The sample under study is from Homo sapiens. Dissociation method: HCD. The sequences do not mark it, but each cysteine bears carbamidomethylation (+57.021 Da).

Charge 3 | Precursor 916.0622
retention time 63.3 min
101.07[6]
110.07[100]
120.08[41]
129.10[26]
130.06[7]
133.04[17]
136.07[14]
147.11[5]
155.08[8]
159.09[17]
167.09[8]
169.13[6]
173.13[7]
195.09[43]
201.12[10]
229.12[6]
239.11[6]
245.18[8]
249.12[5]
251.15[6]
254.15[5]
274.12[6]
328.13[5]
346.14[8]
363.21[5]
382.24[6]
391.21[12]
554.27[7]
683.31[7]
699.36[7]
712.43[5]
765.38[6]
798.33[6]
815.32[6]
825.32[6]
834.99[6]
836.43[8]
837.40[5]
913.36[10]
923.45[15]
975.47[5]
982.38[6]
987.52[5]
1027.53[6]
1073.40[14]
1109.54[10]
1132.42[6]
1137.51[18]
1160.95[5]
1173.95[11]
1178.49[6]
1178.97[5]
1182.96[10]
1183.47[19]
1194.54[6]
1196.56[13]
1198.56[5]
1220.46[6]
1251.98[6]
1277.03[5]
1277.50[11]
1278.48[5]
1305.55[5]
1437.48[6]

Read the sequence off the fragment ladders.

Taking the precursor at m/z 916.0622 with its charge of 3+, we get a neutral mass of 2745.165 Da.

y ladder from the C-terminus, baseline water + proton = 19.018:
y2 245.18: +226.16 = a gap consistent with L/I + L/I
y3 382.24: +137.06 = H
y? 699.36: +317.12 = maybe M + W; order not shown
y? 836.43: +137.07 = H
y? 923.45: +87.02 = S
y? 1109.54: +186.09 = W
y? 1196.56: +87.02 = S
MH+ - last y ion: 1549.61 = a stretch that the mass alone does not identify

Stepping through the b ions from the N-terminus, beginning from a proton (1.007):
b2 195.09: +194.08 = maybe G + H; order not shown
b4 391.21: +196.12 = maybe P + V; order not shown
b5 554.27: +163.06 = Y
b6 683.31: +129.04 = E
b7 798.33: +115.02 = D
b8 913.36: +115.03 = D
b9 1073.40: +160.04 = C(+57.02)
b10 1220.46: +147.06 = F
b11 1277.50: +57.04 = G

The complement of y 1196.56 lies 273.12 from b 1277.50: maybe C(+57.02) + L/I, or S + W; order not shown

Together the steps give <194.08><196.12>YEDDCFG<273.12>SWSH<317.12>H<226.16>, with each open stretch written as its mass.

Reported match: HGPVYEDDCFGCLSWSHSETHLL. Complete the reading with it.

194.08: HG, 194.080 by calculation
196.12: PV, 196.121 by calculation
273.12: C(cam)L, 273.115 by calculation
317.12: SET, 317.122 by calculation
226.16: LL, 226.168 by calculation
Total: 2745.159 Da calculated, 2745.165 Da from the precursor.

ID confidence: 0.99
Fragment annotation:
  110.07 H immonium
  195.09 b2
  120.08 F immonium
  1183.47 b20^2 13C
  159.09 W immonium
  133.04 C(cam) immonium
  923.45 y8
  1073.40 b9
  136.07 Y immonium
  1196.56 y10
  391.21 b4
  1173.95 b20-H2O^2
  1277.50 b11
  1182.96 b20^2
  201.12 int. LS
  913.36 b8
  1109.54 y9
  245.18 y2
  155.08 int. GP
  167.09 a2
  836.43 y7
  683.31 b6
  173.13 int. LS-CO
  554.27 b5
  699.36 y6
  1220.46 b10
  382.24 y3
  239.11 int. TH
  251.15 int. HL
  1178.49 y19^2
  798.33 b7
  1437.48 b12
  274.12 int. SW
  1132.42 b19^2
  837.40 y14^2
  254.15 int. GPV
  363.21 a4